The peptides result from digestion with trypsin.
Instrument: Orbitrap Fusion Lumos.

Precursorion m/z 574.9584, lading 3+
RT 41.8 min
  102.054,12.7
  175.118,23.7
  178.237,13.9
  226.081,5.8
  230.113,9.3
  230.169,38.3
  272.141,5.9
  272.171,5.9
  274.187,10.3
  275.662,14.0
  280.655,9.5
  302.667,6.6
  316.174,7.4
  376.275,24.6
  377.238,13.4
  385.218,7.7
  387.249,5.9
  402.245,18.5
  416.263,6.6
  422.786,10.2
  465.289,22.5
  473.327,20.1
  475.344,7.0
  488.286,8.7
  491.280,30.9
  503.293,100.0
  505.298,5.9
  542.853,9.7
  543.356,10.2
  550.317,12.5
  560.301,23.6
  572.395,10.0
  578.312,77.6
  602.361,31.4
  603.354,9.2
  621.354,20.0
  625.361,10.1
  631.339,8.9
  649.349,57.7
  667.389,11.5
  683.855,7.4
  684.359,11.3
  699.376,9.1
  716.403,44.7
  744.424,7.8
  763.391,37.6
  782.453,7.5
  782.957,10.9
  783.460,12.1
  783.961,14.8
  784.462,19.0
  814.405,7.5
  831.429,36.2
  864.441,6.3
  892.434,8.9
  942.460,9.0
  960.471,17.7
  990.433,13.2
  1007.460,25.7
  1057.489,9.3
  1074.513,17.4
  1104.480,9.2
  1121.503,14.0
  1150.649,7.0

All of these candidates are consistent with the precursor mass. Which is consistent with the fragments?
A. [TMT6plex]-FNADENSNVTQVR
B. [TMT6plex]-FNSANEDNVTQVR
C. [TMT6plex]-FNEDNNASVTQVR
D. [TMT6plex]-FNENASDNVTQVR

B. Counting the matched b and y ions gives 10 for A, 17 for B, 8 for C and 12 for D.

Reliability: confident, 99%
Matched peaks: 102.054 (imm. E) | 175.118 (y1) | 230.113 (int. TQ) | 230.169 (cleaved tag) | 274.187 (y2) | 377.238 (b1) | 385.218 (y3-NH3) | 402.245 (y3) | 491.280 (b2) | 503.293 (y4) | 550.317 (a3) | 560.301 (b3-H2O) | 578.312 (b3) | 602.361 (y5) | 621.354 (a4) | 631.339 (b4-H2O) | 649.349 (b4) | 699.376 (y6-NH3) | 716.403 (y6) | 763.391 (b5) | 814.405 (y7-NH3) | 831.429 (y7) | 864.441 (a6) | 892.434 (b6) | 942.460 (y8-H2O) | 960.471 (y8) | 990.433 (b7-NH3) | 1007.460 (b7) | 1057.489 (y9-NH3) | 1074.513 (y9) | 1104.480 (b8-NH3) | 1121.503 (b8)